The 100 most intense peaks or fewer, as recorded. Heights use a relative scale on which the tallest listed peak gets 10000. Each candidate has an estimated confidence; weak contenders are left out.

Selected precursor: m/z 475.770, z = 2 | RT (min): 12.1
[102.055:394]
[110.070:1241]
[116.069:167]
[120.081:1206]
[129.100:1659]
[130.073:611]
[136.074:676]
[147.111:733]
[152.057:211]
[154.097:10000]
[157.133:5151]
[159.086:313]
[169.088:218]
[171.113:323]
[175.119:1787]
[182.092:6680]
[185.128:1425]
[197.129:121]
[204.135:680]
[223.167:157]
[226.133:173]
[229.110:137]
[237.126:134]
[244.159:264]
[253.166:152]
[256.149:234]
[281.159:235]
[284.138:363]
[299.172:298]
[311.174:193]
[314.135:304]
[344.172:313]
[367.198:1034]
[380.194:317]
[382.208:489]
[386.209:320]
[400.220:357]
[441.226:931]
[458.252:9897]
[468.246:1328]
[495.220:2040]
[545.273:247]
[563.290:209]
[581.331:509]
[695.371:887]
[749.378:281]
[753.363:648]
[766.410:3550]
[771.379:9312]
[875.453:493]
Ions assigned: 147.111 y1, 204.135 y2, 367.198 y3, 468.246 y4, 581.331 y5, 695.371 y6, 766.410 y7, 185.128 b2, 749.378 y7-NH3, 157.133 a2, 299.172 internal IAN, 400.220 internal ANIT, 136.074 imm. Y
Interpretation: AIANITYGK
Match probability: 99%
Lower-ranked matches: none
Formula: C43H71N11O13; Matched intensity: 24%; Cleavages seen: 7 of 8; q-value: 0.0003; Observed mass: 949.525 Da

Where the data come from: Proteolysis: trypsin.